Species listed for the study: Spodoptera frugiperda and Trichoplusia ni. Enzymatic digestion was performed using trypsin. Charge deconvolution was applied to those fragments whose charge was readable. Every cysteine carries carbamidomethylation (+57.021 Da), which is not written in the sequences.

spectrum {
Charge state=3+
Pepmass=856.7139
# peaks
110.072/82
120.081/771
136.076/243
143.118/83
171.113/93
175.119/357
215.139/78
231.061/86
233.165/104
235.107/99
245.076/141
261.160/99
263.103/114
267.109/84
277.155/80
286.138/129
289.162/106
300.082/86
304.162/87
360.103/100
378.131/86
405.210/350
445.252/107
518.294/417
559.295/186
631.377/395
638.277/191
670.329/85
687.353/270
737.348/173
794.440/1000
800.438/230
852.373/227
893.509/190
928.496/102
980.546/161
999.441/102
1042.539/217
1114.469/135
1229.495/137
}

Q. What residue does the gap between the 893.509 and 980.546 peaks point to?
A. Taking the difference yields 87.037, in agreement with serine (S), residue mass 87.032.

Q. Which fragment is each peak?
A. y6 = 794.440; imm(F) = 120.081; y4 = 518.294; y5 = 631.377; y1 = 175.119; y3 = 405.210; imm(Y) = 136.076; b7 = 852.373; b5 = 638.277; y7 = 893.509; b6 = 737.348; y8 = 980.546; DE internal = 245.076; b10 = 1229.495; b9 = 1114.469; DF internal = 263.103; b8 = 999.441; DDE internal = 360.103; DF-28 internal = 235.107; y2 = 304.162; DFD internal = 378.131; DD internal = 231.061; y11^2 = 670.329; EH internal = 267.109; imm(H) = 110.072; YL internal = 277.155; a2 = 215.139

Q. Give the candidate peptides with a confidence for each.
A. LEEHEVDFDDEDDSVYLLTER, secure, 99%

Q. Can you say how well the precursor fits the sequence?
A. Theory gives m/z 856.7135; the error is then +0.4 ppm.

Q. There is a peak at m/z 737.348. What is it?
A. That's b6 at m/z 737.348, in other words the first 6 residues (LEEHEV), charge 1+.

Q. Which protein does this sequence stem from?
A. Daxx-like protein (LOC118262969, A0A9R0CVK3, Spodoptera frugiperda), residues 551 to 571; the same sequence is also encoded elsewhere (other genes: 1).